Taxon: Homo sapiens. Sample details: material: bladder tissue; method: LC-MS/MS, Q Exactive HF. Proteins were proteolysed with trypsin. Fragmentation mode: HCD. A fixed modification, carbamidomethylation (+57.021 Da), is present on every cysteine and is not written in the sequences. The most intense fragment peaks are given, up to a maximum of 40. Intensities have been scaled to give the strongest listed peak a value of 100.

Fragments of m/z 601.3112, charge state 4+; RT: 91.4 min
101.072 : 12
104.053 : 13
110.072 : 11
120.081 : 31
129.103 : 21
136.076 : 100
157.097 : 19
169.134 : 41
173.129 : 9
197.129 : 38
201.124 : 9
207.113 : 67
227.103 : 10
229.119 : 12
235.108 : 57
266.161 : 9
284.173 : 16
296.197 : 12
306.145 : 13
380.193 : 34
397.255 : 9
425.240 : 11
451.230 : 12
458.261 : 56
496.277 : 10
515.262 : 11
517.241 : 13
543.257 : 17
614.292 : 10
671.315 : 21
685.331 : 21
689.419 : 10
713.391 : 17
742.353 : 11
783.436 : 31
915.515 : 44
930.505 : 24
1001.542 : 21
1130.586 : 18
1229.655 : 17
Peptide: AYAPGGPAYQPVVEAFGTDILHK picked at isotope +1
Estimated confidence: 90%
Other possibilities: none found
PTMs: none
Bond coverage: 13 of 22
Species: Homo sapiens
Peak labels: immonium Y (136.076), a2 (207.113), b2 (235.108), int. PV-CO (169.134), int. PV (197.129), int. PGGPA (380.193), immonium F (120.081), y7 (783.436), y8 (930.505), y9 (1001.542), y1-H2O (129.103), b8 (685.331), y10 (1130.586), int. PGGPAY (543.257), y13++ (713.391), y11 (1229.655), y2 (284.173), b3 (306.145), b6 (517.241), int. PVV (296.197), int. VE (229.119), immonium Q (101.072), immonium H (110.072), int. PVVE (425.240), b7 (614.292), int. PVVEA (496.277), y2-H2O (266.161), y3 (397.255), int. VE-CO (201.124)